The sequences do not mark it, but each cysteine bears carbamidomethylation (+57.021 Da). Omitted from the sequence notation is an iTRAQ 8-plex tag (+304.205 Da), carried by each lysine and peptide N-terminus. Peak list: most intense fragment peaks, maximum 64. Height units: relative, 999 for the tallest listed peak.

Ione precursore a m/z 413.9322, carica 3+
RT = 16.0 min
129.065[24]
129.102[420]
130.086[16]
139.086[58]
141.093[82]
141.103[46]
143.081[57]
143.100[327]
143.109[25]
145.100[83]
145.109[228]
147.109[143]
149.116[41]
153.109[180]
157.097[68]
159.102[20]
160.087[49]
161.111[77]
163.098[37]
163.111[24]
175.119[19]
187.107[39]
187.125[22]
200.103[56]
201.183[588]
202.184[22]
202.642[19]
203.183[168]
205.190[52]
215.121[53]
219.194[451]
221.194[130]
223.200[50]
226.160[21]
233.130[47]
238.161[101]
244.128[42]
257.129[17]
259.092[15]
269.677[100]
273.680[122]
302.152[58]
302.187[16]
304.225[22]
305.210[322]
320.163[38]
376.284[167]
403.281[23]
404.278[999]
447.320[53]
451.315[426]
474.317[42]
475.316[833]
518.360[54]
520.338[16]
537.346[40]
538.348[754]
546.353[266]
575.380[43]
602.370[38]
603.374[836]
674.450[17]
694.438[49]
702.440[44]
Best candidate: VAAGVSK 0.98
Modified residues: only the fixed ones
Chemical formula: C41[13C]14H98N14[15N]2O15
Monoisotopic mass: 1238.7808 Da
Matched intensity: 61%
Bond coverage: 6 of 6
Protein match: Phycocyanin beta subunit (cpcB1, B0JHB5)
Residues: 127-133
Species: Microcystis aeruginosa
Measured neutral mass: 1238.775 Da
Specificity: one end was not made by the enzyme
Residues whose order the peaks leave open: none
Ions assigned:
129.065[24] "internal AG"
129.102[420] "internal GV-CO"
130.086[16] "n/a"
139.086[58] "n/a"
141.093[82] "n/a"
141.103[46] "n/a"
143.081[57] "internal AA"
143.100[327] "n/a"
143.109[25] "n/a"
145.100[83] "n/a"
145.109[228] "n/a"
147.109[143] "n/a"
149.116[41] "n/a"
153.109[180] "n/a"
157.097[68] "internal GV"
159.102[20] "n/a"
160.087[49] "n/a"
161.111[77] "n/a"
163.098[37] "n/a"
163.111[24] "n/a"
175.119[19] "n/a"
187.107[39] "internal VS"
187.125[22] "n/a"
200.103[56] "internal AAG"
201.183[588] "n/a"
202.184[22] "n/a"
202.642[19] "n/a"
203.183[168] "n/a"
205.190[52] "n/a"
215.121[53] "n/a"
219.194[451] "n/a"
221.194[130] "n/a"
223.200[50] "n/a"
226.160[21] "y1++"
233.130[47] "n/a"
238.161[101] "n/a"
244.128[42] "internal GVS"
257.129[17] "n/a"
259.092[15] "n/a"
269.677[100] "y2++"
273.680[122] "n/a"
302.152[58] "n/a"
302.187[16] "n/a"
304.225[22] "n/a"
305.210[322] "intact tag"
320.163[38] "n/a"
376.284[167] "a1+"
403.281[23] "n/a"
404.278[999] "b1+"
447.320[53] "a2+"
451.315[426] "y1+"
474.317[42] "n/a"
475.316[833] "b2+"
518.360[54] "a3+"
520.338[16] "y2-H2O+"
537.346[40] "n/a"
538.348[754] "y2+"
546.353[266] "b3+"
575.380[43] "a4+"
602.370[38] "n/a"
603.374[836] "b4+"
674.450[17] "a5+"
694.438[49] "y4+"
702.440[44] "b5+"

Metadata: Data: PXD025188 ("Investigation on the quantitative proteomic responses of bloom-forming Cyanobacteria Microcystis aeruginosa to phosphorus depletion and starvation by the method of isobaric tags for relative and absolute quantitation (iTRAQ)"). The material is from Microcystis aeruginosa. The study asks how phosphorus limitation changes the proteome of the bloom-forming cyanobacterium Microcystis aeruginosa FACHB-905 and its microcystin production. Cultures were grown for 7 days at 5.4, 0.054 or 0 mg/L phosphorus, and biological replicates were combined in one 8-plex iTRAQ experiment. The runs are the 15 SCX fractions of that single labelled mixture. Sample conditions: strain: FACHB-905; material: cells; medium: BG-11 with varied phosphorus; time: 7 days; mixed conditions: phosphorus 5.4 mg/L (2 replicates), 0.054 mg/L (3 replicates), 0 mg/L (3 replicates); fraction: SCX fraction 8. Peptides were generated by digestion with trypsin. Instrument: Q Exactive HF, HCD.